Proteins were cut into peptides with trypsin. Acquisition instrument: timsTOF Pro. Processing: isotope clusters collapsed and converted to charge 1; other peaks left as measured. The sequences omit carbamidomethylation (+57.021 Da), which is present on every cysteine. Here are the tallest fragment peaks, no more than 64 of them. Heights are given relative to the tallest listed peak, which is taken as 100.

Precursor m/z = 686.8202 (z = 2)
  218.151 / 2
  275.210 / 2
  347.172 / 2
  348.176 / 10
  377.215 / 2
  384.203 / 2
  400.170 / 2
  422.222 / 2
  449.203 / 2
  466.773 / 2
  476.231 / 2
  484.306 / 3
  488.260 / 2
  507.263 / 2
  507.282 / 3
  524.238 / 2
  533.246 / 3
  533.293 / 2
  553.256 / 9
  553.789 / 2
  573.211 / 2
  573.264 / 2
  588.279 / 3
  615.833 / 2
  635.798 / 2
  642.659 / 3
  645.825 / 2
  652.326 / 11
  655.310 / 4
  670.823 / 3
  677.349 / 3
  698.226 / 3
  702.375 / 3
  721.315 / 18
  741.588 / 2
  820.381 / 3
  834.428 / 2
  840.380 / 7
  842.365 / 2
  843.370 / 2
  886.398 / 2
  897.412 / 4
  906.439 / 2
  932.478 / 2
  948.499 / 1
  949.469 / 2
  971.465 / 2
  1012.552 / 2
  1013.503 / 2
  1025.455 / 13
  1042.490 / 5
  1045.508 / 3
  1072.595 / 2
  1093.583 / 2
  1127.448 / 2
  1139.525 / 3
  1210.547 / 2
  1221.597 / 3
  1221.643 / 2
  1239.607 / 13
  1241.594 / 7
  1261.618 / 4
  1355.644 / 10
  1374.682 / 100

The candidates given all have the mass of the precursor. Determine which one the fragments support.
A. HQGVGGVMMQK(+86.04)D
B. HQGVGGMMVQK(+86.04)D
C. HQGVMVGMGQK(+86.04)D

Which one? C, HQGVMVGMGQK(+86.04)D. Compare the matched b and y ions: 7 for A, 7 for B and 13 for C.

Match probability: 90%
Fragment ions: 721.315 [y6], 1025.455 [b10], 1239.607 [b11], 652.326 [b6], 348.176 [y2], 553.256 [b5], 840.380 [b8], 897.412 [b9], 820.381 [y7], 1221.597 [b11-H2O], 533.246 [y4], 449.203 [b9²⁺], 476.231 [y3], 422.222 [b4]